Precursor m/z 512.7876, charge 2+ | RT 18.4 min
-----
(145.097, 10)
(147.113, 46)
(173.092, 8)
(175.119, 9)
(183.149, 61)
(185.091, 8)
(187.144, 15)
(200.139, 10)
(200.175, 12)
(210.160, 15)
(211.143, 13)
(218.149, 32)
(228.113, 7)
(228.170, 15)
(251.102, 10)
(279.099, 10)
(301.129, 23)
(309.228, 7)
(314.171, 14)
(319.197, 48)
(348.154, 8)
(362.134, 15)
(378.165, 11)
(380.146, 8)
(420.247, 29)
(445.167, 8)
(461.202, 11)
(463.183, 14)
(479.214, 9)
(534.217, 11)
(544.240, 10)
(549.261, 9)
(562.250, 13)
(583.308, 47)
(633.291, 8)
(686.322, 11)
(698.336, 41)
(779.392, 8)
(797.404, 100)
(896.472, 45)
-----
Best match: KVVDYTTAK
Certainty: secure
Mods: none | Error: +0.6 ppm | Cleavages seen: 8 of 8 | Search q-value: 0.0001 | Residues whose order the peaks leave open: none
Fragment ions:
internal TA-CO 145.097
y1 147.113
internal TA 173.092
y2-H2O 200.139
a2 200.175
b2-H2O 210.160
b2-NH3 211.143
y2 218.149
b2 228.170
internal DY-CO 251.102
internal DY 279.099
b3-H2O 309.228
internal VVD 314.171
y3 319.197
internal DYT-H2O 362.134
internal VDY 378.165
internal DYT 380.146
y4 420.247
internal VDYT 479.214
y5 583.308
y6 698.336
y7-H2O 779.392
y7 797.404
y8 896.472

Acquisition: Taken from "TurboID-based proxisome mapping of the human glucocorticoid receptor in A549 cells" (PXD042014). The sample was prepared from Homo sapiens. Conditions of this sample: strain: A549; material: cells; extract: streptavidin pull-down of biotinylated proteins. Digestion: trypsin. The peptide ions were fragmented by HCD; the mass spectrometer was Q Exactive HF.